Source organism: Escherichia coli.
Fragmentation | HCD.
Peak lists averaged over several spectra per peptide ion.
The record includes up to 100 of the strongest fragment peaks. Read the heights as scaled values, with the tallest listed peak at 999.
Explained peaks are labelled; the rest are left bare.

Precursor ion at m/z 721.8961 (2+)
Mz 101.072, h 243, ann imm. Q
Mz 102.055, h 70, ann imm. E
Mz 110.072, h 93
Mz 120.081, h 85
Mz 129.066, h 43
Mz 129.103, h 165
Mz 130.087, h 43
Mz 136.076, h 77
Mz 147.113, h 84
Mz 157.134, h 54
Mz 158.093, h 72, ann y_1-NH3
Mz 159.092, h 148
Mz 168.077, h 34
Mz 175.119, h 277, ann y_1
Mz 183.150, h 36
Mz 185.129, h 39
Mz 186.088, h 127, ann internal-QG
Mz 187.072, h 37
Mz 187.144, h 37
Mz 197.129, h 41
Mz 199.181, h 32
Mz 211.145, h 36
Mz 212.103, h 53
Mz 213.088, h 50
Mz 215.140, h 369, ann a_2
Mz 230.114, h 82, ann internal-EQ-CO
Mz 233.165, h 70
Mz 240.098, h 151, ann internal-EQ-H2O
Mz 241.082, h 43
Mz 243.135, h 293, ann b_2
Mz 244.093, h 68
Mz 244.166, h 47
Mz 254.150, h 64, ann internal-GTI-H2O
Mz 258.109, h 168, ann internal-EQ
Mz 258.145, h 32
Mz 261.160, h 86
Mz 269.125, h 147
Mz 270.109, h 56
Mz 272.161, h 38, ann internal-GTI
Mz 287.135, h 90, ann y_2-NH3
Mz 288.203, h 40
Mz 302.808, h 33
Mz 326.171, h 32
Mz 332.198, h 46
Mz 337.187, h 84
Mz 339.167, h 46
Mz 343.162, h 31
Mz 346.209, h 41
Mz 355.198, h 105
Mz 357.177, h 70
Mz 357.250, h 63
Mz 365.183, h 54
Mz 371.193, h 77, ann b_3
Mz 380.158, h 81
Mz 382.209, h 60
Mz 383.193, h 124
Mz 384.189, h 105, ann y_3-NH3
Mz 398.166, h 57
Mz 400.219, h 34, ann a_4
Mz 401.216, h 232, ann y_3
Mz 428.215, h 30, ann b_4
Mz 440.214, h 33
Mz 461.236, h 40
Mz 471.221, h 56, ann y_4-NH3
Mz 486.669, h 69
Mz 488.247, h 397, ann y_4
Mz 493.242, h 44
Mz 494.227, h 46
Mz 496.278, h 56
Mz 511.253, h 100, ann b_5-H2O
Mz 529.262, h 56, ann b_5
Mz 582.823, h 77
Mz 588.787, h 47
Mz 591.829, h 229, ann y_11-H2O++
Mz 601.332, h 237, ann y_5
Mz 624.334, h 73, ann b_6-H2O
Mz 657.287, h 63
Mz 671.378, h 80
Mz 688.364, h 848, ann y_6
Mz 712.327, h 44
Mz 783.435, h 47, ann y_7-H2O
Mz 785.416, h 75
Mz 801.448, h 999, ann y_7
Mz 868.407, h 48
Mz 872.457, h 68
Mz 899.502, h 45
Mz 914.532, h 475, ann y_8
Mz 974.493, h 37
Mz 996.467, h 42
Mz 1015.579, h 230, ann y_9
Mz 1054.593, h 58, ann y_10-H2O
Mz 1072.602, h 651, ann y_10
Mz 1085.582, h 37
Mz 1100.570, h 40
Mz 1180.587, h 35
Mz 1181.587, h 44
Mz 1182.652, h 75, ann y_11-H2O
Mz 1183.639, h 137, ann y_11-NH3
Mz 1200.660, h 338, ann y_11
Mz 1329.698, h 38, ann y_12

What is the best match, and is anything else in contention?
* LEQGTILSLSPER [very strong]